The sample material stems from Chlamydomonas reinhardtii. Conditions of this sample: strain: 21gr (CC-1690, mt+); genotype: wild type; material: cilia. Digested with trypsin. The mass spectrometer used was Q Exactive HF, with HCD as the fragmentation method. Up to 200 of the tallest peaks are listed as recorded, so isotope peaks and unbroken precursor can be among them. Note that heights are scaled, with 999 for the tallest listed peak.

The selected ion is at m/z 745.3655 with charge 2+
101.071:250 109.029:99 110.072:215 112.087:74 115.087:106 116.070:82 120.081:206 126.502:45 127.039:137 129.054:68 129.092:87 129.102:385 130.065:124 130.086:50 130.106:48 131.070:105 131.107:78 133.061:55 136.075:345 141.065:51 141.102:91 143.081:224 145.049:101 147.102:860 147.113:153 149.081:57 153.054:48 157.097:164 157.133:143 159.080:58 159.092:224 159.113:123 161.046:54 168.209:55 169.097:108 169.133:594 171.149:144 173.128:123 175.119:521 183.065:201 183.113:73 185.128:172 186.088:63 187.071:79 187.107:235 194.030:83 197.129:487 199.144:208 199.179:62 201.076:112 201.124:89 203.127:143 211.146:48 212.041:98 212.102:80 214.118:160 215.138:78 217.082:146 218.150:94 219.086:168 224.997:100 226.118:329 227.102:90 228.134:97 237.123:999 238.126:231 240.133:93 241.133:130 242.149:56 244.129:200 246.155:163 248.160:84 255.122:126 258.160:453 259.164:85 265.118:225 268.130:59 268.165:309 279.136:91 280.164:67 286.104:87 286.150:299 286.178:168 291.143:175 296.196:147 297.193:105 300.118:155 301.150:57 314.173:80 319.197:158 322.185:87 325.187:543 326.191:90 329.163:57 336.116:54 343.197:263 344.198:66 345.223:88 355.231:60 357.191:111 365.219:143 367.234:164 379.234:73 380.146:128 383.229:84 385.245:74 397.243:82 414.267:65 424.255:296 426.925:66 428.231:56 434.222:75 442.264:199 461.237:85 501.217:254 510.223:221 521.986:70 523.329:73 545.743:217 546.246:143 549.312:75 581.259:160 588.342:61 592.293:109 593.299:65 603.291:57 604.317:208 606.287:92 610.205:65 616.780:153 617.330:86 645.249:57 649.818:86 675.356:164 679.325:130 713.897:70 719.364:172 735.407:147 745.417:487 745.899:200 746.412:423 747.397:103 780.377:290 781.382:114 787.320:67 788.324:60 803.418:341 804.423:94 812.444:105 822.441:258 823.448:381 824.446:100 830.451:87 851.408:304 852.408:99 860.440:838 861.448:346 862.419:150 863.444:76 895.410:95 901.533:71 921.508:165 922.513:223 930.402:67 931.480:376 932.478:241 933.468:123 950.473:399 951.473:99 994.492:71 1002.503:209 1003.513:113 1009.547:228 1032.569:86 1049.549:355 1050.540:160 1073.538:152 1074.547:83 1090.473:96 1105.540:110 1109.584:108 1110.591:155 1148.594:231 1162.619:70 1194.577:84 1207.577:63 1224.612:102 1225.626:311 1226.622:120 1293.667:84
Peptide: TYDTSVSSVN(deam)LFR 0.50
Observed mass: 1488.716 Da
Annotated peaks:
- imm(R-NH3), 112.087
- imm(F), 120.081
- imm(Y), 136.075
- y1, 175.119
- a2, 237.123
- a2 iso1, 238.126
- b2, 265.118
- y2, 322.185
- b3, 380.146
- y11-H2O++, 604.317
- y6-NH3, 719.364
- y7, 823.448
- y7 iso1, 824.446
- y8, 922.513
- y9, 1009.547
- y10, 1110.591
- y11, 1225.626
- y11 iso1, 1226.622